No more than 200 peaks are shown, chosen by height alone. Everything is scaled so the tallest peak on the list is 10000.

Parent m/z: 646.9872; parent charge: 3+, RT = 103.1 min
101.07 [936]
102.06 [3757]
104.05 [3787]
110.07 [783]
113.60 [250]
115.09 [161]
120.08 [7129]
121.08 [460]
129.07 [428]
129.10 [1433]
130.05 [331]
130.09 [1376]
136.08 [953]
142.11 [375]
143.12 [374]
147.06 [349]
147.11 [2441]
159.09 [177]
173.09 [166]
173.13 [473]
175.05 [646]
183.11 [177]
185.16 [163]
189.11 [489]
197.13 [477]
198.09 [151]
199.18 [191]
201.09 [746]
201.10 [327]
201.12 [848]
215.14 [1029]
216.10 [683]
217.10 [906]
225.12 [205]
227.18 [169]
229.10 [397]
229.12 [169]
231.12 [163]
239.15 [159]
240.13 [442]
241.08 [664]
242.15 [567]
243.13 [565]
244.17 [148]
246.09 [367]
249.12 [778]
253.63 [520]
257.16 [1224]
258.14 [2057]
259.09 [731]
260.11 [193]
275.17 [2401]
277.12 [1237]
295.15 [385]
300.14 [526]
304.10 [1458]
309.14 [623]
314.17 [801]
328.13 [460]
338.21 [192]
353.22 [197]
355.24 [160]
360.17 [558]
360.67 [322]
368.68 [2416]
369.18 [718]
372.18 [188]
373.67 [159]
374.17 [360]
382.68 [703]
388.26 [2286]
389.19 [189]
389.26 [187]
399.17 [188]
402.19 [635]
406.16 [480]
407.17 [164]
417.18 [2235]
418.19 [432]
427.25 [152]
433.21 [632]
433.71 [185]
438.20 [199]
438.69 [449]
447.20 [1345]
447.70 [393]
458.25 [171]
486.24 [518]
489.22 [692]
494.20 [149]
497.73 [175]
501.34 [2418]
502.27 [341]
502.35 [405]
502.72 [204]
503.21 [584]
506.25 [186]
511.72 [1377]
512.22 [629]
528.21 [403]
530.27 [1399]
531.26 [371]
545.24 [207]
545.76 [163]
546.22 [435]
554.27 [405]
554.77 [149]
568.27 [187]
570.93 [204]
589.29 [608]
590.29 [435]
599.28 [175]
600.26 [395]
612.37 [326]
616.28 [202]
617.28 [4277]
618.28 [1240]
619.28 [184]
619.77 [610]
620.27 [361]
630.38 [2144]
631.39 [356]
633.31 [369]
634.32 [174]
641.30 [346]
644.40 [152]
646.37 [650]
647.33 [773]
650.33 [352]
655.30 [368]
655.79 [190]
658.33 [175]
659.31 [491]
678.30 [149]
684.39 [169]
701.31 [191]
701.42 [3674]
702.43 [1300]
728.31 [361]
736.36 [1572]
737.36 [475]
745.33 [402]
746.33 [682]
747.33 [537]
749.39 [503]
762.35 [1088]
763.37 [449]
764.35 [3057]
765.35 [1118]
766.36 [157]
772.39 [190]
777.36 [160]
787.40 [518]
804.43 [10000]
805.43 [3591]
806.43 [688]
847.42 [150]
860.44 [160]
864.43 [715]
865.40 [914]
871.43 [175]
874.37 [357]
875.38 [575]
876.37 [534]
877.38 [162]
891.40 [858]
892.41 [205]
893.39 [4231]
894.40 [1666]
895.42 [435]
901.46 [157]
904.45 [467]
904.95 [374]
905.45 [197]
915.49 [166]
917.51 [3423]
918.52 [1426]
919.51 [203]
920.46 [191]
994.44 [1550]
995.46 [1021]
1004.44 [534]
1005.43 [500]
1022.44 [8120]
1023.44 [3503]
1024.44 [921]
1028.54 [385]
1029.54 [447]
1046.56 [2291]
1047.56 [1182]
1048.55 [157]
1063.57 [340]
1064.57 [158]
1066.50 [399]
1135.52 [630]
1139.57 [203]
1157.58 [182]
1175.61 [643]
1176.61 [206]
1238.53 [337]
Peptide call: MNRSQFEELCAELLQK, almost certain
Mods: none | Error: +3.0 ppm | Cleavages seen: 15 of 15 | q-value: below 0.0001 | Measured neutral mass: 1937.940 Da
Annotation:
804.43 y7
1022.44 b8
120.08 imm. F
617.28 b5
893.39 b7
104.05 imm. M
102.06 imm. E
701.42 y6
805.43 y7 iso1
1023.44 b8 iso1
917.51 y8
764.35 b6
147.11 y1
501.34 y4
275.17 y2
1046.56 y9
388.26 y3
417.18 internal ELCA
630.38 y5
258.14 y2-NH3
894.40 b7 iso1
736.36 a6
994.44 a8
304.10 internal CAE
129.10 y1-H2O
918.52 y8 iso1
511.72 b8^2
130.09 y1-NH3
447.20 b7^2
702.43 y6 iso1
618.28 b5 iso1
277.12 internal FE
257.16 y2-H2O
1047.56 y9 iso1
765.35 b6 iso1
215.14 internal EL-CO
101.07 imm. Q
1024.44 b8 iso2
865.40 a7
217.10 internal LC
314.17 internal AEL
249.12 internal FE-CO
201.09 internal AE
259.09 internal EE
382.68 b6^2
489.22 b4
216.10 internal SQ
241.08 internal EE-H2O
175.05 internal CA
1175.61 y10
402.19 b3
1135.52 b9
512.22 b8^2 iso1
309.14 b5^2
619.77 b10^2
589.29 a5
503.21 b8-NH3^2
875.38 b7-H2O
242.15 internal LQ
243.13 internal EL
876.37 b7-H2O iso1
300.14 b5-H2O^2
787.40 y7-NH3
486.24 internal NRSQ
189.11 internal LC-CO
406.16 internal FEE
737.36 a6 iso1
904.45 y15^2
121.08 imm. F iso1
438.69 b7-NH3^2
1029.54 y9-H2O iso1
418.19 internal ELCA iso1
502.35 y4 iso1
600.26 b5-NH3
447.70 b7^2 iso1
1028.54 y9-H2O
904.95 y15^2 iso1
246.09 b2
620.27 b10^2 iso1
374.17 b6-NH3^2
631.39 y5 iso1
147.06 internal CA-CO
641.30 parent-NH3^3
1238.53 b10
612.37 y5-H2O
1176.61 y10 iso1
225.12 internal EL-H2O
919.51 y8 iso2
438.20 b7-H2O^2
905.45 y15^2 iso2
199.18 internal LL-CO
372.18 internal EEL
568.27 b9^2
389.26 y3 iso1
1157.58 y10-H2O
227.18 internal LL
684.39 y6-NH3
173.09 internal AE-CO
407.17 internal FEE iso1
877.38 b7-H2O iso2
355.24 internal LLQ
373.67 b6-H2O^2
766.36 b6 iso2
427.25 internal AELL
198.09 internal SQ-H2O

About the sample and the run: The sample material stems from Mus musculus. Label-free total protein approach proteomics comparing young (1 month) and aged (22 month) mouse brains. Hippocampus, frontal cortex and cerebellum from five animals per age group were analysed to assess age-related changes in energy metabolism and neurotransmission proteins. Experimental condition: strain: C57BL/10J; extract: SDS lysate, MED FASP LysC and trypsin digest. Digestion: trypsin. Instrument: Q Exactive HF, HCD.